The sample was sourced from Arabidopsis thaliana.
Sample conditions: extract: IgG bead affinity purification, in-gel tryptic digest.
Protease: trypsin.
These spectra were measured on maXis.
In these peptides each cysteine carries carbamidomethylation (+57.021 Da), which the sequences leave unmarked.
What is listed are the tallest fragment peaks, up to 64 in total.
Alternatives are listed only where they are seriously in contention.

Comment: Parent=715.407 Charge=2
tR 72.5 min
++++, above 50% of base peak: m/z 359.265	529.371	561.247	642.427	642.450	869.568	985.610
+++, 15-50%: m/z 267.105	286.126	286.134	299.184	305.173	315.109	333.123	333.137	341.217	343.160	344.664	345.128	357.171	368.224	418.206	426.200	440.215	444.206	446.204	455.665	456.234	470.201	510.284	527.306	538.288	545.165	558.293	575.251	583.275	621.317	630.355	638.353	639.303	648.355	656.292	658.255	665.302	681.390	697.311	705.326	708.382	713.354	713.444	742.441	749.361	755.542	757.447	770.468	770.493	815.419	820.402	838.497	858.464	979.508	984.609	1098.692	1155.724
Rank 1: SGMGIDNLLGIVLK
Estimated confidence: 99%
Modifications: none; Molecular formula: C63H112N16O19S; Theoretical neutral mass: 1428.8010 Da; Share of listed intensity explained: 29%; Bonds covered: 7 of 13; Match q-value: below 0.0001; Observed mass: 1428.799 Da
What each peak is: 529.371 y5; 869.568 y8; 359.265 y3; 642.450 y6; 755.542 y7; 984.609 y9; 333.123 b4; 341.217 int(NLL); 343.160 int(IDN); 658.255 b7-17; 315.109 b4-18; 446.204 b5